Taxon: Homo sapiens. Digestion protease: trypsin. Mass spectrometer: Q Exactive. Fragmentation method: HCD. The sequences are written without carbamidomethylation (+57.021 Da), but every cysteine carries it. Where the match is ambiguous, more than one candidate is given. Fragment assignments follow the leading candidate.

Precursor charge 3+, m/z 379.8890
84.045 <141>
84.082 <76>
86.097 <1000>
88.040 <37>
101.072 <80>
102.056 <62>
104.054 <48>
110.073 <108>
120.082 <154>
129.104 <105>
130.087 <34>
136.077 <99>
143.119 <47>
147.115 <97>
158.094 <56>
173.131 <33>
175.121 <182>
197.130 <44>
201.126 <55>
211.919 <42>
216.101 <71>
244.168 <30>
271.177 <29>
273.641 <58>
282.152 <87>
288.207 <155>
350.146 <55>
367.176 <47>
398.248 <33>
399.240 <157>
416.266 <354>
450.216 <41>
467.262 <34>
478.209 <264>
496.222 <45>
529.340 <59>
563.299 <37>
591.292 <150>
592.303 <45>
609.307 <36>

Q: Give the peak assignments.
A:
- 175.121: y1
- 288.207: y2
- 416.266: y3
- 496.222: b4
- 609.307: b5
- 158.094: y1-NH3
- 271.177: y2-NH3
- 399.240: y3-NH3
- 478.209: b4-H2O
- 591.292: b5-H2O
- 102.056: a1
- 367.176: internal-THQ
- 84.045: immonium E-H2O
- 86.097: immonium L/I
- 101.072: immonium Q
- 110.073: immonium H

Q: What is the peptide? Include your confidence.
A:
1. ETHQLLQLR [0.99]

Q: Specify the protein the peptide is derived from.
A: Heme A synthase COX15 (COX15, Q7KZN9), residues 253 to 261.

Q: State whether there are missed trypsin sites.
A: No missed cleavages.

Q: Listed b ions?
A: b4 and b5.